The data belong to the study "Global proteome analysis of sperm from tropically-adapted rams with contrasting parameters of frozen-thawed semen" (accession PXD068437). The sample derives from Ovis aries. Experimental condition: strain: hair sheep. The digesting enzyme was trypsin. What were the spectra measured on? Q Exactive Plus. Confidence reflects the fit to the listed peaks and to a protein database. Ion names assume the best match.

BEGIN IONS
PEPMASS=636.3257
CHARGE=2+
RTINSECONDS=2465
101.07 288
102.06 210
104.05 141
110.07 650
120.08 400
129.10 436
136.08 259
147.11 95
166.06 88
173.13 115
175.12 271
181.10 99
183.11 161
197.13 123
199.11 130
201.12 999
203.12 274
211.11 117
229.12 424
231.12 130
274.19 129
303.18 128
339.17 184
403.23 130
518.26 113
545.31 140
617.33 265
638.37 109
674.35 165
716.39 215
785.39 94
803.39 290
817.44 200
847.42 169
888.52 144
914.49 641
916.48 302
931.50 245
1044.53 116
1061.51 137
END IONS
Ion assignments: y1 +R = 175.12, y2 +V = 274.19, y3 +E = 403.23, y4 +D = 518.26, y5 +V = 617.33, y6 +V = 716.39, y7 +T = 817.44, y8 +P = 914.49, b2 +DL = 229.12, b2-H2O = 211.11, a2 = 201.12, E immonium = 102.06
Top hit: DLEPTVVDEVR [99%]
Molecular formula: C54H90N14O21 | Calculated monoisotopic mass: 1270.6405 Da | Share of listed intensity explained: 40% | Measured neutral mass: 1270.637 Da | Stretches of unproven order: D1-L2